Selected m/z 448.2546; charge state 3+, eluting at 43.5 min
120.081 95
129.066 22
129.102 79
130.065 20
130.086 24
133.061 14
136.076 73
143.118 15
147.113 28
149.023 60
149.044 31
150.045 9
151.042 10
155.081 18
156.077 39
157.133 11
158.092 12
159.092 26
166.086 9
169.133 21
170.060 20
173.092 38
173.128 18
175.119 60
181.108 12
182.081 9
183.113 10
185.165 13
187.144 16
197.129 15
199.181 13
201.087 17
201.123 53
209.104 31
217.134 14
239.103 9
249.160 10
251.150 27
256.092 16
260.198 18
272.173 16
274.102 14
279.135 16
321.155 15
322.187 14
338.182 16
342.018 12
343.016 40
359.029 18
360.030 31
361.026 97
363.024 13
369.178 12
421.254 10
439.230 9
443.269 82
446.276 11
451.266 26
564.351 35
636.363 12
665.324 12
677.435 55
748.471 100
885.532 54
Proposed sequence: AGN(deam)TIHAILLYR - fairly high
Molecular formula: C61H99N17O17
Calculated monoisotopic mass: 1341.7405 Da
Share of listed intensity explained: 35%
Bonds covered: 9 of 11
Protein match: Carnitine O-palmitoyltransferase 1, liver isoform (Cpt1a, P97742)
Measured neutral mass: 1341.742 Da
Annotated peaks: y1 at 175.119, y2 at 338.182, y3 at 451.266, y4 at 564.351, y5 at 677.435, y6 at 748.471, y7 at 885.532, y7(2+) at 443.269, y11(2+) at 636.363, b2 at 129.066, y1-NH3 at 158.092, y2-NH3 at 321.155, int GN(deam)T-H2O at 256.092, int GN(deam)T at 274.102, int IHA at 322.187, Imm-Y at 136.076

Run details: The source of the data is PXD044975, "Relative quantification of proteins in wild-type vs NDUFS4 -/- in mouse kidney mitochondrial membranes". The sample is from Mus musculus. Conditions of this sample: material: kidney mitochondrial membranes; genotype: wild type; health: healthy; time: age 4-5 weeks. Proteolysis was carried out with trypsin. Fragmentation: HCD; instrument: Q Exactive HF.